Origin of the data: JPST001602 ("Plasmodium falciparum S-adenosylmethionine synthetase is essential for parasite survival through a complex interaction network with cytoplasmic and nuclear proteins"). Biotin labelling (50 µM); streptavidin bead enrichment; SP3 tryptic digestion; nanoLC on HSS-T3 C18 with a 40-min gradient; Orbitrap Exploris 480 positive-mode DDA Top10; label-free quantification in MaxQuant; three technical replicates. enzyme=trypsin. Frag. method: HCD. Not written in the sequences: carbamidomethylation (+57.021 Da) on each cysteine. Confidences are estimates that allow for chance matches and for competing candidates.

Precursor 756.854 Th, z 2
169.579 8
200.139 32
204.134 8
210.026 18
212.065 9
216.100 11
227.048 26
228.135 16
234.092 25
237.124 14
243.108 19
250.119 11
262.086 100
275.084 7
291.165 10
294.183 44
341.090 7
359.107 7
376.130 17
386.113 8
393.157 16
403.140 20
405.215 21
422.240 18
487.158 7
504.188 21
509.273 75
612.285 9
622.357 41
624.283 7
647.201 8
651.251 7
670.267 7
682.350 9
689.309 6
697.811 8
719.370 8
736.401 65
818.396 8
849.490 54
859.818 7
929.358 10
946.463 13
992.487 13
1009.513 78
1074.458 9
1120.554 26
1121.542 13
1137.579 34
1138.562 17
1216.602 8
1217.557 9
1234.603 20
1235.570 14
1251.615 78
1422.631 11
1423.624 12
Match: TCNQCLNLSQFK - 0.99
Chemical formula: C62H101N19O21S2
Intensity explained: 73%
Marked peaks:
  200.14 internal-LN-28
  216.10 internal-SQ
  228.14 internal-LN
  234.09 a2
  243.11 internal-NQ
  262.09 b2
  275.08 internal-CN
  294.18 y2
  359.11 b3-17
  376.13 b3
  403.14 internal-CNQ
  405.22 y3-17
  422.24 y3
  487.16 b4-17
  504.19 b4
  509.27 y4
  622.36 y5
  697.81 y11-17^2
  719.37 y6-17
  736.40 y6
  849.49 y7
  992.49 y8-17
  1009.51 y8
  1120.55 y9-17
  1137.58 y9
  1234.60 y10-17
  1251.62 y10